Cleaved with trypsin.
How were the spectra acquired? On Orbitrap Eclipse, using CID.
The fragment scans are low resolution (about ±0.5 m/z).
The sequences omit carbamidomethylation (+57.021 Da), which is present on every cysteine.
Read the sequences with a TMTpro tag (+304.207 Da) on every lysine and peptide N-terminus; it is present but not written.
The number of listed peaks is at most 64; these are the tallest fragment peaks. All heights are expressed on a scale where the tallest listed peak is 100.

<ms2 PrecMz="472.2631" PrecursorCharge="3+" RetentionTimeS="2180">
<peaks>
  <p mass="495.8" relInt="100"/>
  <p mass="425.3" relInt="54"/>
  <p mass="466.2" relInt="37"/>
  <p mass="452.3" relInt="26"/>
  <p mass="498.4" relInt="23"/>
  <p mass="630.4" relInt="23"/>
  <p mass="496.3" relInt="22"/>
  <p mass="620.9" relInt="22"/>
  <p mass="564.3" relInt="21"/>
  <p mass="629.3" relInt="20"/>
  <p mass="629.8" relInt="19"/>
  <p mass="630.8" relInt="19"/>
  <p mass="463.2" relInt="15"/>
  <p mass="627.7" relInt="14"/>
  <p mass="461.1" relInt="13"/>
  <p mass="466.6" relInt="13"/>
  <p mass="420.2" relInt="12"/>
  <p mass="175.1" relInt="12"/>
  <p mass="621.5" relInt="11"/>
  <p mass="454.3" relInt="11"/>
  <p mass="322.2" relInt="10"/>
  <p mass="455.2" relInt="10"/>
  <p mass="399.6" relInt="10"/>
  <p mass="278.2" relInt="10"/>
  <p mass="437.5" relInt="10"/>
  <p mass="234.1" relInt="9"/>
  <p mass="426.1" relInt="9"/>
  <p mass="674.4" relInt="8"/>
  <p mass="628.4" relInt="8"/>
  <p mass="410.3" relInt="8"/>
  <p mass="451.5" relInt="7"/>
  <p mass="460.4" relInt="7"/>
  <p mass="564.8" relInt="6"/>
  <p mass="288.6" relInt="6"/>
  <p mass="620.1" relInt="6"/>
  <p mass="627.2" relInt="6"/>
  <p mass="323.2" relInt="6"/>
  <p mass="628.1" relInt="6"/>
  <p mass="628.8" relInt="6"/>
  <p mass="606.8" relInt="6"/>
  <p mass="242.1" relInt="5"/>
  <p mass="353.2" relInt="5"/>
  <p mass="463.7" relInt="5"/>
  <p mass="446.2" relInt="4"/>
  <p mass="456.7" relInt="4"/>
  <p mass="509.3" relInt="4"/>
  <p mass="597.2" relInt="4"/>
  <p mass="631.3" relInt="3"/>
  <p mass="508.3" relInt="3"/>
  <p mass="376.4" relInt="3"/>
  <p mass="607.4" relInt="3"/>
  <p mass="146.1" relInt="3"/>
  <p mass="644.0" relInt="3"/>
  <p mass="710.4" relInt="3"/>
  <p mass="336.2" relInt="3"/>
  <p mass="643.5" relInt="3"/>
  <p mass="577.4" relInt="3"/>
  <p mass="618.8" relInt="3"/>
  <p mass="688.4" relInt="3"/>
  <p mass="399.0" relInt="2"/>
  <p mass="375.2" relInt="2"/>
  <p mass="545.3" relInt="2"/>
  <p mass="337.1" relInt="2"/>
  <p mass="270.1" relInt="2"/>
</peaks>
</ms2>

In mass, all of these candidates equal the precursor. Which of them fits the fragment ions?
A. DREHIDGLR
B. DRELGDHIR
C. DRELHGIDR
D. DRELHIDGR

B.

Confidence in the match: high
Peak assignments: 175.1 (y1+), 420.2 (b1+ or y7++), 425.3 (y3+), 426.1 (y3+ M+1), 466.2 (precursor-H2O+++), 495.8 (b6++), 498.4 (y8++), 564.3 (b7++), 597.2 (y5+), 620.9 (b8++), 710.4 (y6+)